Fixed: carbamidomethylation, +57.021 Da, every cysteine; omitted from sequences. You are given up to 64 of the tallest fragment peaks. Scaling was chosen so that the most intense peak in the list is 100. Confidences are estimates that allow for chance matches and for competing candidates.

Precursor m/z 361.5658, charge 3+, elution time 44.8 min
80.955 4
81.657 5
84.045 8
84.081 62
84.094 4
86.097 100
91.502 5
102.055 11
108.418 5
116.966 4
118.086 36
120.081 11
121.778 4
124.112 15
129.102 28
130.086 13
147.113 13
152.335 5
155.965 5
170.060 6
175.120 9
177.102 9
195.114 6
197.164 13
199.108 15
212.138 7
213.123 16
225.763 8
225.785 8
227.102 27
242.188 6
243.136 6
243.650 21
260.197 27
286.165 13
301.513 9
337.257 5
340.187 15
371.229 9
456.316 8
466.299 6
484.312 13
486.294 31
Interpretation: KILEIPELK - 99%
Calculated mass: 1081.6747 Da
Mass error: +0.8 ppm
Explained intensity: 60%
Organism: Streptomyces peucetius
Precursor neutral mass: 1081.676 Da
Stretches of unproven order: K1-I2, L3-E4, P6-E7
Peak assignments: 147.113 = y(1); 260.197 = y(2); 486.294 = y(4); 243.650 = y(4)(2+); 242.188 = b(2); 484.312 = b(4); 129.102 = y(1)-H2O; 130.086 = y(1)-NH3; 371.229 = y(3)-H2O; 337.257 = b(3)-H2O; 466.299 = b(4)-H2O; 456.316 = a(4); 340.187 = internal EIP; 84.045 = imm E-H2O; 84.081 = imm K-NH3; 86.097 = imm L/I; 102.055 = imm E

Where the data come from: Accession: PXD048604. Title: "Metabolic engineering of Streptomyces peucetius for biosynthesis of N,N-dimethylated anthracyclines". Species: Streptomyces peucetius subsp. caesius. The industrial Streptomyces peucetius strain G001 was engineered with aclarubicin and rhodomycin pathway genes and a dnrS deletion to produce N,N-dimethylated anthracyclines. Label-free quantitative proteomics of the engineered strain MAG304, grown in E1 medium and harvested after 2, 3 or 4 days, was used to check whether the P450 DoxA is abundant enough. Enzyme used for proteolysis: trypsin. Which instrument and fragmentation? Q Exactive HF and HCD.